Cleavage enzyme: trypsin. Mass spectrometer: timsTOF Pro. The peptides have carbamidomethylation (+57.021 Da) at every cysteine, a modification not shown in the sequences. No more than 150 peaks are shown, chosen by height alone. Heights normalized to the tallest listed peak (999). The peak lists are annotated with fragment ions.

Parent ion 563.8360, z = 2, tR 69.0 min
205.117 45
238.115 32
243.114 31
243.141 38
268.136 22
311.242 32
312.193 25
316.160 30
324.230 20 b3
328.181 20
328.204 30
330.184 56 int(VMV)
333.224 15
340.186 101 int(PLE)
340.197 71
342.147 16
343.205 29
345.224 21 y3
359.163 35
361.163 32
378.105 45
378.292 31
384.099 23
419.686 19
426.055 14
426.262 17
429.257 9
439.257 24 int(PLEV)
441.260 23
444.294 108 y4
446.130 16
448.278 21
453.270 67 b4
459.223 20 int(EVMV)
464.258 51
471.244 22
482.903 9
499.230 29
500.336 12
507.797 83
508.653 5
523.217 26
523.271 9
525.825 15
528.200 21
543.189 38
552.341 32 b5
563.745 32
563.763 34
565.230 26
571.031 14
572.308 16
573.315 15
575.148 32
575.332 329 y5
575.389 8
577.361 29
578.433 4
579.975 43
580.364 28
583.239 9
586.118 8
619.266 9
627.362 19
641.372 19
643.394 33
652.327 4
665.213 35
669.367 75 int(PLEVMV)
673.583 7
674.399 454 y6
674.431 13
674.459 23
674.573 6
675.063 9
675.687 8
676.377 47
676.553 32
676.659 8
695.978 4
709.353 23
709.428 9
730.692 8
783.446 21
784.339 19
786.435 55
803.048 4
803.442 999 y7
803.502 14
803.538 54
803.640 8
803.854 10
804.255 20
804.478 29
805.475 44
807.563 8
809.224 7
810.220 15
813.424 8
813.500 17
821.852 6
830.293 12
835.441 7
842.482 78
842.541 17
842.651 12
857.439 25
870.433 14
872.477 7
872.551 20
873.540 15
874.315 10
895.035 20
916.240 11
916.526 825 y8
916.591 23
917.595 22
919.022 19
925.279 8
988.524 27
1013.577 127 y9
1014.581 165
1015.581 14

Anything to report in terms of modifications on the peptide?
No reportable modification.

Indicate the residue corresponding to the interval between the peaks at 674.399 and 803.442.
Observed 129.043, residue mass 129.043, matched to glutamate (E).

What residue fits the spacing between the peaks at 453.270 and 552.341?
Gap: 99.071 | Match: valine (V) | Residue mass: 99.068

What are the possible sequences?
LPLEVMVVAR (confidence 0.99)